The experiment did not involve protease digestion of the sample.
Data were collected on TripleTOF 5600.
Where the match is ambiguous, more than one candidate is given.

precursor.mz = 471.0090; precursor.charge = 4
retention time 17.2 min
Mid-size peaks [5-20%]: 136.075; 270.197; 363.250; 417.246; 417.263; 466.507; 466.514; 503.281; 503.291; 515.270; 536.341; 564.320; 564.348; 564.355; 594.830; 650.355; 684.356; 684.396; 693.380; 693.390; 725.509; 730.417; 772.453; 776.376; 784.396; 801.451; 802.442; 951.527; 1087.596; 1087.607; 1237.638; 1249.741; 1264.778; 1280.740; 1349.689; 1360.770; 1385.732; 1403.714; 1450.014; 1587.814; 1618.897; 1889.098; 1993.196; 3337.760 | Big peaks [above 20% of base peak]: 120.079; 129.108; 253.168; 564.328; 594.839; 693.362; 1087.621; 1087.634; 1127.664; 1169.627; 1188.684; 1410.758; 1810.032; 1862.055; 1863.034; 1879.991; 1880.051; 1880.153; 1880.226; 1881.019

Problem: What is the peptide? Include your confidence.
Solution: IRFFETSAKANINIEK
Conf.: high

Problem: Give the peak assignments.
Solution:
- imm. F, 120.079
- b_2-NH3, 253.168
- b_2, 270.197
- b_3, 417.263
- prec-H2O++++, 466.507
- y_4, 503.281
- a_4, 536.341
- b_4, 564.328
- y_11++, 594.830
- y_12-H2O++, 650.355
- b_5, 693.380
- y_6, 730.417
- y_7-NH3, 784.396
- y_7, 801.451
- y_7 isotope, 802.442
- y_10, 1087.607
- y_11, 1188.684
- b_12-H2O, 1360.770
- b_14-H2O, 1587.814
- prec, 1881.019